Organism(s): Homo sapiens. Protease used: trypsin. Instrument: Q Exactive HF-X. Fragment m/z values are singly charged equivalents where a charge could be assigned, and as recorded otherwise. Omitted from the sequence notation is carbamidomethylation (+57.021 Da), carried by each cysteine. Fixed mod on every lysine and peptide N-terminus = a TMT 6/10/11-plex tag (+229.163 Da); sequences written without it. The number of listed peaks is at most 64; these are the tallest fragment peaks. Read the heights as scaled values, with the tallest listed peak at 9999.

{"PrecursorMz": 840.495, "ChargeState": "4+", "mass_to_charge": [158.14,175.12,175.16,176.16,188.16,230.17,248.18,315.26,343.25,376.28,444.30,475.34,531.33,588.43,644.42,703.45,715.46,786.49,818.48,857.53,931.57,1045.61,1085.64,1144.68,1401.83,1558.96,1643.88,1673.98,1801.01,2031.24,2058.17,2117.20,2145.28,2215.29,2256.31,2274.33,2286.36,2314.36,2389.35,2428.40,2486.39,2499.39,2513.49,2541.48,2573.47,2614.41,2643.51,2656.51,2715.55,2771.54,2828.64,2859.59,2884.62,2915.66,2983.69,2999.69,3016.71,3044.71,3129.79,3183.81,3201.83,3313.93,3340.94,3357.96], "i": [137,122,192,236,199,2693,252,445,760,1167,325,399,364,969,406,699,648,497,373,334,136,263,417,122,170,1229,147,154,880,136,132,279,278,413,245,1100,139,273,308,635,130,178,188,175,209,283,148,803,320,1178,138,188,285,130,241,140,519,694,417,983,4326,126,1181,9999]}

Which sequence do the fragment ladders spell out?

Precursor neutral mass is 3357.951 Da (m/z 840.495, charge state 4+).

y-ion series, C-terminus onward, starting at 19.018 (water plus a proton):
y1 376.28: +357.26 = K(+229.16)
y2 475.34: +99.06 = V
y3 588.43: +113.09 = L/I
y4 703.45: +115.02 = D
y5 818.48: +115.03 = D
y6 931.57: +113.09 = L/I
y7 1045.61: +114.04 = N
y8 1144.68: +99.07 = V
y10 1558.96: +414.28 = a mass that would fit G + K(+229.16)
y11 1673.98: +115.02 = D
y12 2031.24: +357.26 = K(+229.16)
y13 2145.28: +114.04 = N
y14 2274.33: +129.05 = E
y15 2389.35: +115.02 = D
y17 2573.47: +184.12 = a mass that would fit A + L/I
y19 2715.55: +142.08 = a gap consistent with A + A
y20 2828.64: +113.09 = L/I
y21 2915.66: +87.02 = S
y22 3016.71: +101.05 = T
End of the y ladder to MH+: 342.25 = L/I with the terminal +229.16

b-ion ladder, read starting at the N-terminus, from a single proton (1.007):
b1 343.25: +342.24 = L/I with the terminal +229.16
b2 444.30: +101.05 = T
b3 531.33: +87.03 = S
b4 644.42: +113.09 = L/I
b5 715.46: +71.04 = A
b6 786.49: +71.03 = A
b7 857.53: +71.04 = A
b9 1085.64: +228.11 = a mass that would fit D + L/I, or E + V, or M + P
b? 1801.01: +715.37 = an unresolved gap
b? 2215.29: +414.28 = a mass that would fit G + K(+229.16)
b? 2314.36: +99.07 = V
b? 2428.40: +114.04 = N
b? 2541.48: +113.08 = L/I
b? 2656.51: +115.03 = D
b? 2771.54: +115.03 = D
b? 2884.62: +113.08 = L/I
b? 2983.69: +99.07 = V
How far from the last b ion to MH+ minus water? 357.26 = K(+229.16)

The complement of y 2389.35 lies 113.09 from b 857.53: L/I

These steps get as far as LTSLAAALDENKD<gap 414.28>VNLDDLVK, leaving the gaps open. Read L as L or I.

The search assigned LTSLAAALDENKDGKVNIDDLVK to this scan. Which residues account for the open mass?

- GK(tmt): calculated 414.279, observed 414.28
Calculated mass 3357.953 Da; observed 3357.951 Da.

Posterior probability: 99%
Explained peaks: 230.17 (cleaved tag), 315.26 (a1), 343.25 (b1), 376.28 (y1), 444.30 (b2), 475.34 (y2), 531.33 (b3), 588.43 (y3), 644.42 (b4), 703.45 (y4), 715.46 (b5), 786.49 (b6), 818.48 (y5), 857.53 (b7), 931.57 (y6), 1045.61 (y7), 1085.64 (b9), 1144.68 (y8), 1558.96 (y10), 1673.98 (y11), 1801.01 (b13), 2031.24 (y12), 2145.28 (y13), 2215.29 (b15), 2256.31 (y14-H2O), 2274.33 (y14), 2286.36 (a16), 2314.36 (b16), 2389.35 (y15), 2428.40 (b17), 2513.49 (a18), 2541.48 (b18), 2573.47 (y17), 2656.51 (b19), 2715.55 (y19), 2771.54 (b20), 2828.64 (y20), 2884.62 (b21), 2915.66 (y21), 2983.69 (b22), 2999.69 (y22-NH3), 3016.71 (y22)